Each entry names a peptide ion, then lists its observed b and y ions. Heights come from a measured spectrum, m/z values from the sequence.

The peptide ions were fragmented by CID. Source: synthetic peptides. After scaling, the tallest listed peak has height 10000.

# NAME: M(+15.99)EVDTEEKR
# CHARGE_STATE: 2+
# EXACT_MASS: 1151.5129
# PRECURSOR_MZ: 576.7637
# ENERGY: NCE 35
peak_mz           RelativeIntensity Ion
175.119           741               y1
277.085           2593              b2
303.214           5928              y2
376.154           4814              b3
432.257           2593              y3
438.725           2222              y7++
491.181           4443              b4
503.246           741               y8++
561.299           1852              y4
592.228           370               b5
662.347           6665              y5
777.374           10000             y6
850.313           1852              b7
876.442           7778              y7
978.408           370               b8
1005.485          370               y8
$$$$

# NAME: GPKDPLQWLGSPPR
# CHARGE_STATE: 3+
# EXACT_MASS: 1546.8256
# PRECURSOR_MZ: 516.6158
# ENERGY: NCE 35
peak_mz           RelativeIntensity Ion
175.119           400               y1
185.116           100               y3++
199.605           100               b4++
248.132           100               b5++
272.172           800               y2
283.176           1200              b3
304.674           400               b6++
313.685           400               y6++
369.224           5898              y3
398.203           1500              b4
406.724           2200              y7++
456.257           2500              y4
461.743           7300              b8++
470.754           600               y8++
495.256           10000             b5
513.278           1801              y5
546.795           2100              b10++
575.822           200               y10++
590.311           3000              b11++
608.340           1899              b6
626.362           2000              y6
633.336           200               y11++
638.838           500               b12++
697.383           600               y12++
736.399           3000              b7
812.441           1200              y7
922.478           900               b8
$$$$

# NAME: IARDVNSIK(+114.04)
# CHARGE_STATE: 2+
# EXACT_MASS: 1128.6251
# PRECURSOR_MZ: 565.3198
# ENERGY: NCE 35
peak_mz           RelativeIntensity Ion
261.156           7402              y1
341.230           300               b3
374.240           1600              y2
456.257           500               b4
461.272           1100              y3
473.259           300               y7++
508.778           2500              y8++
555.325           1500              b5
575.315           400               y4
669.368           1801              b6
674.383           200               y5
756.400           1700              b7
789.410           200               y6
869.484           10000             b8
945.511           200               y7
1016.548          100               y8
$$$$

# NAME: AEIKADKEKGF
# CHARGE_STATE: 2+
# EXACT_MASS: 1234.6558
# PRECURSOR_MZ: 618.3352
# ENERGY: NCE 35
peak_mz           RelativeIntensity Ion
201.087           600               b2
223.108           200               y2
314.171           300               b3
351.203           1000              y3
442.266           300               b4
443.237           300               b8++
461.753           1300              y8++
480.245           500               y4
507.285           7598              b9++
513.303           700               b5
518.295           10000             y9++
535.796           2300              b10++
582.817           300               y10++
608.340           1500              y5
628.330           1000              b6
723.367           1400              y6
756.425           500               b7
794.404           4199              y7
885.468           900               b8
922.499           1500              y8
1013.563          300               b9
1035.583          400               y9
$$$$

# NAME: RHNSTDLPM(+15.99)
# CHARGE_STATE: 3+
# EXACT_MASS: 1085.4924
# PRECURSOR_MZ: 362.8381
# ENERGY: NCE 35
peak_mz           RelativeIntensity Ion
166.053           2300              y1
248.125           300               b4++
263.106           6499              y2
294.167           200               b2
356.162           2300              b6++
412.704           10000             b7++
461.230           4800              b8++
711.317           900               b6
824.401           400               b7
$$$$

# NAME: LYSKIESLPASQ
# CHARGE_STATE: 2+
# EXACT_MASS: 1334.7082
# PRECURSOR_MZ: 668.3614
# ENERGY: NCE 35
peak_mz           RelativeIntensity Ion
234.108           600               y2
277.155           200               b2
305.146           200               y3
364.187           100               b3
402.198           6802              y4
486.772           200               y9++
492.282           500               b4
515.282           900               y5
516.292           300               b9++
530.288           300               y10++
551.811           500               b10++
595.327           600               b11++
602.314           2300              y6
605.366           500               b5
611.819           700               y11++
731.357           300               y7
734.408           1801              b6
821.440           700               b7
844.441           500               y8
934.524           10000             b8
972.536           200               y9
1031.577          200               b9
1059.568          1000              y10
1102.614          800               b10
1189.646          900               b11
$$$$

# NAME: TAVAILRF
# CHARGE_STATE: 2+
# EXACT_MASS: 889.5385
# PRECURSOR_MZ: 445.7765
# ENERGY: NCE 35
peak_mz           RelativeIntensity Ion
166.086           4600              y1
173.092           3799              b2
272.160           2800              b3
274.681           100               y4++
310.200           100               y5++
322.187           1700              y2
343.198           2700              b4
359.734           3101              y6++
363.237           10000             b7++
395.253           400               y7++
435.271           3601              y3
456.282           1700              b5
548.355           2400              y4
569.366           1000              b6
619.393           6602              y5
718.461           6299              y6
725.467           7798              b7
$$$$

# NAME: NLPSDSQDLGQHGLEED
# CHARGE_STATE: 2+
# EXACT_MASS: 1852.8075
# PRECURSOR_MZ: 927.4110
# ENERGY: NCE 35
peak_mz           RelativeIntensity Ion
699.294           200               y6
796.371           300               b15++
813.848           10000             y15++
857.364           200               b8
860.892           1100              b16++
870.390           1000              y16++
884.374           700               y8
970.448           200               b9
997.458           300               y9
1112.485          200               y10
1327.576          300               y12
1462.692          100               b14
1626.688          400               y15
$$$$

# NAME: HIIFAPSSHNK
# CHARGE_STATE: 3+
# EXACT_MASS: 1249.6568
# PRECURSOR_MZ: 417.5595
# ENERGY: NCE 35
peak_mz           RelativeIntensity Ion
147.113           378               y1
199.611           189               y3++
243.127           378               y4++
251.150           944               b2
256.155           189               b4++
261.156           755               y2
291.674           566               b5++
335.169           10000             y6++
340.200           566               b6++
364.234           755               b3
370.688           944               y7++
383.716           566               b7++
398.215           755               y3
444.222           189               y8++
485.247           1321              y4
495.761           755               b9++
500.764           1887              y9++
511.303           3584              b4
552.783           755               b10++
557.306           755               y10++
572.279           2075              y5
582.340           6416              b5
669.331           2830              y6
740.369           378               y7
$$$$

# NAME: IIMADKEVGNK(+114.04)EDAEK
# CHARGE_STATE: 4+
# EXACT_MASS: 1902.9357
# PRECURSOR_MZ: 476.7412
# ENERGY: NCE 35
peak_mz           RelativeIntensity Ion
227.175           600               b2
347.193           100               y3
417.204           200               y6++
438.568           100               b11+++
462.219           400               y4
502.736           200               y8++
516.250           600               y13+++
544.280           200               b5
552.270           200               y9++
559.930           10000             y14+++
591.262           200               y5
597.625           1899              y15+++
738.352           300               y12++
773.871           500               y13++
$$$$

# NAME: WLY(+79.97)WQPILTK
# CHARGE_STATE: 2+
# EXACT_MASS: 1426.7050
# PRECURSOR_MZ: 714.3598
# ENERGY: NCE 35
peak_mz           RelativeIntensity Ion
248.160           900               y2
286.194           200               y5++
300.171           1000              b2
350.224           100               y6++
361.245           1801              y3
443.263           600               y7++
474.329           400               y4
543.200           3101              b3
564.778           800               y8++
571.381           10000             y5
621.320           2800              y9++
699.440           5098              y6
729.280           600               b4
857.338           3201              b5
885.519           3401              y7
954.391           100               b6
1067.475          1400              b7
1128.549          10000             y8
1180.559          1100              b8
1241.633          700               y9
1281.607          1400              b9
$$$$

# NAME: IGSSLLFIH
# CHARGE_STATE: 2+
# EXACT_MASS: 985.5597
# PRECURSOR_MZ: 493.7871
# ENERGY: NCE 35
peak_mz           RelativeIntensity Ion
156.077           3301              y1
171.113           2300              b2
258.145           1200              b3
269.161           1700              y2
321.702           300               y5++
345.177           1300              b4
365.218           200               y6++
408.734           2100              y7++
416.229           7798              y3
437.245           1100              y8++
458.261           4900              b5
529.313           10000             y4
571.345           2700              b6
642.397           3899              y5
718.413           1300              b7
729.429           2500              y6
816.461           6499              y7
831.497           1500              b8
873.483           3799              y8
$$$$

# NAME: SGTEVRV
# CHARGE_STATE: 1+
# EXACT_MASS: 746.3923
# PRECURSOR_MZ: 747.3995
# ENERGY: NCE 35
peak_mz           RelativeIntensity Ion
246.108           200               b3
274.187           3201              y2
373.256           10000             y3
375.151           1100              b4
474.219           1200              b5
502.298           600               y4
603.346           400               y5
630.321           7002              b6
660.367           200               y6
$$$$

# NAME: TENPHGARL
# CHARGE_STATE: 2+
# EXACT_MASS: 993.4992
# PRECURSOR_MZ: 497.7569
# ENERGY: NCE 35
peak_mz           RelativeIntensity Ion
231.098           3701              b2
277.164           8398              y5++
288.203           600               y2
325.690           2300              y6++
345.140           1200              b3
359.240           400               y3
382.712           6201              y7++
416.262           3899              y4
432.210           2100              b8++
442.193           200               b4
447.233           700               y8++
553.320           1400              y5
579.252           1300              b5
636.274           300               b6
650.373           10000             y6
707.311           300               b7
764.416           3301              y7
$$$$